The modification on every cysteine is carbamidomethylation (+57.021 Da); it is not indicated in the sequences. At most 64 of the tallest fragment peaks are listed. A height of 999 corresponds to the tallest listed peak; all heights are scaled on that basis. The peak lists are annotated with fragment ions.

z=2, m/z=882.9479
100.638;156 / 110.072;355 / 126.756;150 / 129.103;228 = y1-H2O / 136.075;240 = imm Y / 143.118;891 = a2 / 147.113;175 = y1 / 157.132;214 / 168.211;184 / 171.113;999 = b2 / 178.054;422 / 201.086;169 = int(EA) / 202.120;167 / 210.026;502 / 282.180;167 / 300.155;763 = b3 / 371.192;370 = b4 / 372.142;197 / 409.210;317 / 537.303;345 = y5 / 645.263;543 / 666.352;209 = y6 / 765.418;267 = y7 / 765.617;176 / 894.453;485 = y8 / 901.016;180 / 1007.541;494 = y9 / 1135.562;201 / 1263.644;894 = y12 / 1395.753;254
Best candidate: GLEAMGAQIEVEGGYIK, probability 99%
Chemical formula: C77H125N19O26S; Precursor mass error: +2.8 ppm; Explained intensity: 61%; Cleavages seen: 10 of 16; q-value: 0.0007; Order taken from the database: G1-L2, G6-Q8, G13-I16

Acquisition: Protease used: trypsin. Instrument = Orbitrap Fusion. Where isotope peaks gave a fragment's charge, it was converted to its singly charged m/z.